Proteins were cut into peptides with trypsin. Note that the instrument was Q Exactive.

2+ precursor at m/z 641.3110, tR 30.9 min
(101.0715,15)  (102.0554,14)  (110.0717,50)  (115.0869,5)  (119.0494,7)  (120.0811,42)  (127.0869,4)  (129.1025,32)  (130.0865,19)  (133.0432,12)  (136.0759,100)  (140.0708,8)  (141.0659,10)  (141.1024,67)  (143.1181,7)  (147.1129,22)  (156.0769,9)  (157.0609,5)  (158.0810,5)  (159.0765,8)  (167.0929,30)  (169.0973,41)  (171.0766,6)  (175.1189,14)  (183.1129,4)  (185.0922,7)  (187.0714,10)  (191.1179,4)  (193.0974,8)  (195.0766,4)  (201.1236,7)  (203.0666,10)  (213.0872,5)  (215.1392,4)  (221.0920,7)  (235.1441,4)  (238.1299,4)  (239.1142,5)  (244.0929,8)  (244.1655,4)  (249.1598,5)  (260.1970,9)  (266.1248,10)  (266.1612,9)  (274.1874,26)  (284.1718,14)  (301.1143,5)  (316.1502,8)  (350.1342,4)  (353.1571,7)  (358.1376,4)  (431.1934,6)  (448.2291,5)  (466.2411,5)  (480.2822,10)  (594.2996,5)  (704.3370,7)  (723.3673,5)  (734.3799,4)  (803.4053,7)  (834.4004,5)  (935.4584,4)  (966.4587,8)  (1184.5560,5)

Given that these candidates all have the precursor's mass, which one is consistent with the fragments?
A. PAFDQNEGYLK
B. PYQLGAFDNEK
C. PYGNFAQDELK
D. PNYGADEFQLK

Best fit: A

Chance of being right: 0.99
Fragment matches: y1+ = 147.1129 | y2+ = 260.1970 | y4+ = 480.2822 | y6+ = 723.3673 | y8+ = 966.4587 | y10+ = 1184.5560 | b2+ = 169.0973 | b4+ = 431.1934 | y1-H2O+ = 129.1025 | y1-NH3+ = 130.0865 | y7-NH3+ = 834.4004 | a2+ = 141.1024 | int EG-CO = 159.0765 | int EG = 187.0714 | int GY-CO = 193.0974 | int GY = 221.0920 | int DQ = 244.0929 | int NEG = 301.1143 | int EGY = 350.1342 | int DQN = 358.1376 | imm Q = 101.0715 | imm E = 102.0554 | imm F = 120.0811 | imm Y = 136.0759